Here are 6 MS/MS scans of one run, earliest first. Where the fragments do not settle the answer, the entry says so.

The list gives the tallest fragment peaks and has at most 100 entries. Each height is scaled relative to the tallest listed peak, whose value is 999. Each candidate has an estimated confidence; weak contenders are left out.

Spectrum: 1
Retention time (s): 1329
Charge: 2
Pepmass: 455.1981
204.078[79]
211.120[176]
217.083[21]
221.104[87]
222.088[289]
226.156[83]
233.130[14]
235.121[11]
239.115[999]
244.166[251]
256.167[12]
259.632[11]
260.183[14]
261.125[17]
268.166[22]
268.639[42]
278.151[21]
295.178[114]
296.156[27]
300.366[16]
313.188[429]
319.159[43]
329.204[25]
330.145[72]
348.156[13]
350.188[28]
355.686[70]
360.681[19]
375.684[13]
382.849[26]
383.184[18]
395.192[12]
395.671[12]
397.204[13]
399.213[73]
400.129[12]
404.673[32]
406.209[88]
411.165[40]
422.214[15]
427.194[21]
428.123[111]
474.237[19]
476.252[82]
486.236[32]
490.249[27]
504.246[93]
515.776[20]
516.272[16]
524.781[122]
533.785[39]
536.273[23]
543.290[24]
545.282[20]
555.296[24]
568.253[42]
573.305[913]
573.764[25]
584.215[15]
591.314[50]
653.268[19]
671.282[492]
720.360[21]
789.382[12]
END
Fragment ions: 211.120 is a2, 221.104 is b2-H2O, 226.156 is y2-H2O, 233.130 is int(PY-CO), 235.121 is int(HP), 239.115 is b2, 244.166 is y2, 261.125 is int(PY), 313.188 is y3-H3PO4, 355.686 is y6-H3PO4(2+), 395.671 is y6-H2O(2+), 404.673 is y6(2+), 406.209 is precursor-H3PO4(2+), 411.165 is y3, 428.123 is int(PYS[+79.9663]), 476.252 is y4-H3PO4, 568.253 is b5-H3PO4, 573.305 is y5-H3PO4, 653.268 is y5-H2O, 671.282 is y5
What it could be:
#1 THPYS[+79.9663]PK [0.99]
Mods: phosphorylation on S5
Chemical formula: C38H57N10O14P
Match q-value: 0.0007
Order taken from the database: P3-Y4, P6-K7

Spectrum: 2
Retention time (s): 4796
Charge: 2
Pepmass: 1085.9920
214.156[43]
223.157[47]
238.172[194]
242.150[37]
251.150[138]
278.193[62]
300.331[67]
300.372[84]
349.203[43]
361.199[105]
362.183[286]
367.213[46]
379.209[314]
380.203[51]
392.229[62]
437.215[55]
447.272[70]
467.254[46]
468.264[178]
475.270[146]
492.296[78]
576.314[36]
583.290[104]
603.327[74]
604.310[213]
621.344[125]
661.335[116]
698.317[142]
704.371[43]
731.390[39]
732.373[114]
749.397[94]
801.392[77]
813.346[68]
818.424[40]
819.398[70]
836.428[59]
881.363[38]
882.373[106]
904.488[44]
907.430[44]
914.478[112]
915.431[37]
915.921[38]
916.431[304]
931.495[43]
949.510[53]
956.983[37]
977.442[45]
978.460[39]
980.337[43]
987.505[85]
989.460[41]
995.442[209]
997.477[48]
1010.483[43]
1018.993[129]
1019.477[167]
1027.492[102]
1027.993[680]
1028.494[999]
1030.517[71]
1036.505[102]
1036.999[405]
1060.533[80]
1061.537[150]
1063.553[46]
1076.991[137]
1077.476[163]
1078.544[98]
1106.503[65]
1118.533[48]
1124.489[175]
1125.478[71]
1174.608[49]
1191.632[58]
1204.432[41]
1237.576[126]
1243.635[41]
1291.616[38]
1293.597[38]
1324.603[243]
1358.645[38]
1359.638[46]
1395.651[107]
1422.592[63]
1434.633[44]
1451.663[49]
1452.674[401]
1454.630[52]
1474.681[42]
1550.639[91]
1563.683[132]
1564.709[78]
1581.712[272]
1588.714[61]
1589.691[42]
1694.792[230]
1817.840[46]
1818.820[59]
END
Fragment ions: 214.156 is a2, 242.150 is b2, 361.199 is b3-H2O, 362.183 is b3-NH3, 379.209 is b3, 475.270 is b4-NH3, 492.296 is b4, 603.327 is b5-H2O, 604.310 is b5-NH3, 621.344 is b5, 731.390 is b6-H2O, 732.373 is b6-NH3, 749.397 is b6, 882.373 is y7-H3PO4, 916.431 is y15-H3PO4(2+), 980.337 is y7, 1036.999 is precursor-H3PO4(2+), 1076.991 is precursor-H2O(2+), 1077.476 is precursor-NH3(2+), 1174.608 is b10-NH3, 1191.632 is b10, 1324.603 is y11-H3PO4, 1422.592 is y11, 1452.674 is y12-H3PO4, 1550.639 is y12, 1581.712 is y13-H3PO4, 1694.792 is y14-H3PO4
What it could be:
#1 IQHLEQLLESIT[+79.9663]ES[+79.9663]ENK [0.85]
Mods: phosphorylation on T12 and phosphorylation on S14
Chemical formula: C86H145N23O38P2
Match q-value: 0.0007
Species: Homo sapiens
Order taken from the database: I1-Q2, L7-S10, I11-K17

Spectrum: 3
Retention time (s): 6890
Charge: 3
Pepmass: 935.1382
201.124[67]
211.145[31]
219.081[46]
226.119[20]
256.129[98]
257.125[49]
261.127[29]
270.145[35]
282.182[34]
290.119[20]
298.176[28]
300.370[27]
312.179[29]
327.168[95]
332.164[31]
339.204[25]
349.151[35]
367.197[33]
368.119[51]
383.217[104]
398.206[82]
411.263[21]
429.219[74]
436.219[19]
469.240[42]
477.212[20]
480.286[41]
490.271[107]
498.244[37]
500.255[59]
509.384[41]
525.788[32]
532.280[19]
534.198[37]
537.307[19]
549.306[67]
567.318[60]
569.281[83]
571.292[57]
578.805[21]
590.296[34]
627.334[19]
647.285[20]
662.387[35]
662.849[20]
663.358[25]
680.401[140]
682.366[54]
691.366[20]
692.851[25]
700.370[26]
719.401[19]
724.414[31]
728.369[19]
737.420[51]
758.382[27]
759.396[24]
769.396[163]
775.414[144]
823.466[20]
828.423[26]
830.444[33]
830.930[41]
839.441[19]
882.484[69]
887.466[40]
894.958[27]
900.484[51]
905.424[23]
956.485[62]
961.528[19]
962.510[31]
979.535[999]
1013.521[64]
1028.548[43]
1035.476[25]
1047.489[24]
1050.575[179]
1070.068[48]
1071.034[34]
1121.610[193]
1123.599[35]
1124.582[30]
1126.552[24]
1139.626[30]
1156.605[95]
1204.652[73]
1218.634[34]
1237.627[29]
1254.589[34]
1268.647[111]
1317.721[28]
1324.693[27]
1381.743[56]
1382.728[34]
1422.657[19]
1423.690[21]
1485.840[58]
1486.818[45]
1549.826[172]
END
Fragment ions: 201.124 is b2, 211.145 is int(PL), 219.081 is int(M[+15.9949]A), 226.119 is int(QP), 257.125 is int(QQ), 261.127 is int(LM[+15.9949]), 270.145 is b3-H3PO4, 282.182 is int(PAL), 290.119 is int(M[+15.9949]AA), 298.176 is int(PSL), 312.179 is y2, 332.164 is int(ALM[+15.9949]), 349.151 is int(GYQ), 367.197 is b4-H3PO4, 368.119 is b3, 383.217 is y3, 411.263 is int(PSLL), 429.219 is int(PALM[+15.9949]), 477.212 is int(GYQQ), 490.271 is y9(2+), 498.244 is y4, 500.255 is int(PALM[+15.9949]A), 525.788 is y10(2+), 534.198 is b5-H2O, 567.318 is b6-H3PO4, 569.281 is y5, 571.292 is int(PALM[+15.9949]AA), 647.285 is b6-H2O, 680.401 is b7-H3PO4, 682.366 is y6, 691.366 is y13(2+), 737.420 is b8-H3PO4, 769.396 is y7, 775.414 is y15(2+), 830.444 is y16-H2O(2+), 830.930 is y16-NH3(2+), 839.441 is y16(2+), 882.484 is y8, 894.958 is y17-NH3(2+), 900.484 is b9-H3PO4, 961.528 is y9-H2O, 962.510 is y9-NH3, 979.535 is y9, 1013.521 is y19(2+), 1028.548 is b10-H3PO4, 1050.575 is y10, 1070.068 is y20(2+), 1121.610 is y11, 1156.605 is b11-H3PO4, 1204.652 is y12-CH4SO, 1218.634 is y23(2+), 1254.589 is b11, 1268.647 is y12, 1324.693 is b13-H3PO4, 1381.743 is y13, 1422.657 is b13, 1549.826 is y15
What it could be:
#1 SLS[+79.9663]PSLLGYQQPALM[+15.9949]AAPLSLADAHR [0.95]
Mods: phosphorylation on S3 and oxidation on M15
Chemical formula: C120H196N33O40PS
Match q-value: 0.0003
Species: Homo sapiens
Order taken from the database: S1-L2, P4-L6, G8-Q10, P12-A13, H25-R26

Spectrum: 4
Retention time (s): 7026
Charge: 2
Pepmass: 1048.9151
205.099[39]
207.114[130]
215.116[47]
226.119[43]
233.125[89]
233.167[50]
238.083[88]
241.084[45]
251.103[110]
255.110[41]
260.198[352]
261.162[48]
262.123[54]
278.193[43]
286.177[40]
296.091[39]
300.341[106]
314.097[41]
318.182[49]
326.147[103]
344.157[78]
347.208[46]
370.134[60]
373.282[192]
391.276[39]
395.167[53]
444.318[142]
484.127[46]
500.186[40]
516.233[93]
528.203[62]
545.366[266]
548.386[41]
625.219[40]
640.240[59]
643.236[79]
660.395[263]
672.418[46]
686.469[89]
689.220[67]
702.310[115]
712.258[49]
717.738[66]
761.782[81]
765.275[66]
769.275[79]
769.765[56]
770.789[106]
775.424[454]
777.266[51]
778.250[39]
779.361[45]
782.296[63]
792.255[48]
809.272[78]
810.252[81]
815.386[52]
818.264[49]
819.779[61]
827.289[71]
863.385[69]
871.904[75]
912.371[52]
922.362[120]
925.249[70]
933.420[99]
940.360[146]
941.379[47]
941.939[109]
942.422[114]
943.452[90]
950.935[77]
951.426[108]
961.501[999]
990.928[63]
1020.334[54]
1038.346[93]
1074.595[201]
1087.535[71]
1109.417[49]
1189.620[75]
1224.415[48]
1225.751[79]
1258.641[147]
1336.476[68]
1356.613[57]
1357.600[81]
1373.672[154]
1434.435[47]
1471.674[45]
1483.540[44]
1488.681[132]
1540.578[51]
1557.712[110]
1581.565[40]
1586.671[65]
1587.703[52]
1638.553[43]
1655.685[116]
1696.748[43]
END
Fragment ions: 260.198 is y2, 286.177 is int(TAL), 326.147 is b4-H2O, 344.157 is b4, 373.282 is y3, 444.318 is y4, 528.203 is b6-H3PO4, 545.366 is y5, 643.236 is b7-H3PO4, 660.395 is y6, 775.424 is y7, 925.249 is b9-H3PO4, 941.379 is y15(2+), 961.501 is y8, 1038.346 is b10-H3PO4, 1074.595 is y9, 1189.620 is y10, 1224.415 is b11-H3PO4, 1258.641 is y11-H3PO4, 1356.613 is y11, 1373.672 is y12-H3PO4, 1488.681 is y13-H3PO4, 1586.671 is y13, 1655.685 is y14-H3PO4
What it could be:
#1 GTGQS[+79.9663]DDS[+79.9663]DIWDDTALIK [0.95]
Mods: phosphorylation on S5 and phosphorylation on S8
Chemical formula: C81H127N21O40P2
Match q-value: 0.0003
Species: Homo sapiens
Order taken from the database: G1-G3, I17-K18

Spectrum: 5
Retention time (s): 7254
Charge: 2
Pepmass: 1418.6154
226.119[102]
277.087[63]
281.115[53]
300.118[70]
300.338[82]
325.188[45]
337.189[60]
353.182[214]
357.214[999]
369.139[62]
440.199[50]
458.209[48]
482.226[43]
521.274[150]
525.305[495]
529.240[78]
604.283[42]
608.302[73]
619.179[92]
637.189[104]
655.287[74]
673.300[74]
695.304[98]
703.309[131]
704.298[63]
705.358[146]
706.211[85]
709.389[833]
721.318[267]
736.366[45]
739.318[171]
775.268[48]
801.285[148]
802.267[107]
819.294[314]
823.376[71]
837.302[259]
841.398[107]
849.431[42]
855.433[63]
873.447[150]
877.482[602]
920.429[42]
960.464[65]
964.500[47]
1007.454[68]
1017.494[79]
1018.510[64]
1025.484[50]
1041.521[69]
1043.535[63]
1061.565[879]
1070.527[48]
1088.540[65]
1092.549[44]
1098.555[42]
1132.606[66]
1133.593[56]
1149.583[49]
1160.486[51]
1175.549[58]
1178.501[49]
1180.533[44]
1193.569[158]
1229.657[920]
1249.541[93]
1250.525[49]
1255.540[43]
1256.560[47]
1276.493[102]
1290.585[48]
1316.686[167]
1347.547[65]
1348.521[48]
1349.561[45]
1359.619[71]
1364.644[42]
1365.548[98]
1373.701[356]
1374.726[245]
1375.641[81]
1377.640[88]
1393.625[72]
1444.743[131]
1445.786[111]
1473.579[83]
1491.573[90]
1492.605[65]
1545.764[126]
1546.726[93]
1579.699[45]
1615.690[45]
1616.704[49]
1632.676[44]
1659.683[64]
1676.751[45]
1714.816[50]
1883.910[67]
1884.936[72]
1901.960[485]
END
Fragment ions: 226.119 is int(PAG), 300.118 is int(PSD), 337.189 is int(PAPA), 353.182 is int(SPAP), 357.214 is y4, 458.209 is int(SLPC[+57.0215]), 521.274 is int(PAPSPA), 525.305 is y6, 637.189 is b6-H3PO4, 709.389 is y8, 837.302 is b8-H3PO4, 877.482 is y10, 964.500 is y11, 1061.565 is y12, 1132.606 is y13, 1229.657 is y14, 1316.686 is y15, 1365.548 is b13-H3PO4, 1373.701 is y16, 1444.743 is y17, 1901.960 is y21
What it could be:
#1 S[+79.9663]TS[+79.9663]PSDSLPC[+57.0215]SLAGSPAPSPAPSPAPAGL [0.25]
#2 STS[+79.9663]PSDS[+79.9663]LPC[+57.0215]SLAGSPAPSPAPSPAPAGL [0.15]
#3 STS[+79.9663]PS[+79.9663]DSLPC[+57.0215]SLAGSPAPSPAPSPAPAGL [0.15]
#4 S[+79.9663]TSPSDS[+79.9663]LPC[+57.0215]SLAGSPAPSPAPSPAPAGL [0.10]

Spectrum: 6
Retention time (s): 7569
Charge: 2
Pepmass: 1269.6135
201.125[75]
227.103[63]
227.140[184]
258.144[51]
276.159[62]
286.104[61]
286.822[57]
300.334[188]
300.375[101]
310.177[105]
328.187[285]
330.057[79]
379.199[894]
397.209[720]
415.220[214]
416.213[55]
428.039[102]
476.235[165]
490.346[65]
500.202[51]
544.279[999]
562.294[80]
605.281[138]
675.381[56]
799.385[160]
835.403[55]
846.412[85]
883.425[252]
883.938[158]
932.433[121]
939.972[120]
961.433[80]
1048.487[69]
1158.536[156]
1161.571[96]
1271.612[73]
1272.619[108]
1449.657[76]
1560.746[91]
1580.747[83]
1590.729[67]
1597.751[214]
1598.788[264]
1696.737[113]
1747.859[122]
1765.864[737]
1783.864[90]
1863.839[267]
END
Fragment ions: 227.140 is b2, 258.144 is y2-H2O, 276.159 is y2, 310.177 is b3-H2O, 328.187 is b3, 397.209 is b4-H2O, 415.220 is b4, 476.235 is y4, 544.279 is b5-H2O, 562.294 is b5, 605.281 is y5, 675.381 is b6, 799.385 is y14-H3PO4(2+), 846.412 is y7, 883.425 is y16-H3PO4(2+), 932.433 is y16(2+), 939.972 is y17-H3PO4(2+), 961.433 is y8, 1158.536 is y10-H3PO4, 1271.612 is y11-H3PO4, 1272.619 is y11-H3PO4 isotope, 1560.746 is b14-NH3, 1597.751 is y14-H3PO4, 1765.864 is y16-H3PO4, 1863.839 is y16
What it could be:
#1 [+42.0106]-ALTSFLPAPTQLS[+79.9663]QDQLEAEEK [0.99]
Mods: acetylation on the N-terminus and phosphorylation on S13
Chemical formula: C108H173N26O42P
Species: Homo sapiens
Order taken from the database: A1-L2, P7-Q14, Q16-L17, A19-E20, E21-K22

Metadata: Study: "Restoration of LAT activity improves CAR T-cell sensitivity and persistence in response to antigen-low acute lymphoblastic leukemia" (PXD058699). This one is from Homo sapiens. Experimental condition: strain: Jurkat (CD22BBz CAR clone) co-incubated with NALM6; material: cells; time: 15 min co-incubation; extract: phosphopeptides (TiO2 and Fe-NTA enrichment); fraction: high pH fraction 11. Cleavage enzyme: trypsin. The measurements used Q Exactive HF-X as the mass spectrometer and HCD for fragmentation.